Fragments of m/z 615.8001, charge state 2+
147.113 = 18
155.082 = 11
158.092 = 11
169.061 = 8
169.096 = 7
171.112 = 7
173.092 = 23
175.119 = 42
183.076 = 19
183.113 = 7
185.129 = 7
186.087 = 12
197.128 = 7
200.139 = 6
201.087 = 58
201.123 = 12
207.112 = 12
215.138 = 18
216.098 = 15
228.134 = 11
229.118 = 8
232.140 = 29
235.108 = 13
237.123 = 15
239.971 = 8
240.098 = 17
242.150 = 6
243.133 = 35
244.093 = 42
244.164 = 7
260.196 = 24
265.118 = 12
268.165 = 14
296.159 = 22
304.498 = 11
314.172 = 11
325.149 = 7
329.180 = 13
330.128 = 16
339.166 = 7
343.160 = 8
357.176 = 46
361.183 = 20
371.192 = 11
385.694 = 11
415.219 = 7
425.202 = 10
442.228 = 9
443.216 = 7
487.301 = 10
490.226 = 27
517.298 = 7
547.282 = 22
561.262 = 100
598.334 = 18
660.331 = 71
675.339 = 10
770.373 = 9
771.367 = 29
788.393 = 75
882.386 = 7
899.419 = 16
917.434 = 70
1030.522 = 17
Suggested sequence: EALEQVAEEGR (0.99)
PTMs: none
Theoretical neutral mass: 1229.5888 Da
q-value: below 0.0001
Order taken from the database: E1-A2
Fragment annotation: y1-17 = 158.09 | int. VA = 171.11 | a2 = 173.09 | y1 = 175.12 | b2-18 = 183.08 | int. AL = 185.13 | int. QV-28 = 200.14 | b2 = 201.09 | int. LE-28 = 215.14 | int. QV = 228.13 | y2 = 232.14 | int. LE = 243.13 | b3-18 = 296.16 | b3 = 314.17 | int. AEE = 330.13 | int. EQV-18 = 339.17 | int. EQV = 357.18 | y3 = 361.18 | int. LEQ = 371.19 | y7-18^2+ = 385.69 | a4 = 415.22 | b4-18 = 425.20 | int. ALEQ = 442.23 | b4 = 443.22 | y4 = 490.23 | y5 = 561.26 | y6 = 660.33 | y7-18 = 770.37 | y7-17 = 771.37 | y7 = 788.39 | y8-18 = 899.42 | y8 = 917.43 | y9 = 1030.52

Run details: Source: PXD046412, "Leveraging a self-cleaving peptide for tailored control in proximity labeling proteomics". The sample material stems from Homo sapiens. Experimental condition: material: cells; extract: streptavidin pull-down of biotinylated proteins. The protease here was trypsin. Instrument used: Q Exactive HF. These are deconvoluted peaks, so an ion of higher charge, the precursor included, can appear at its 1+ m/z.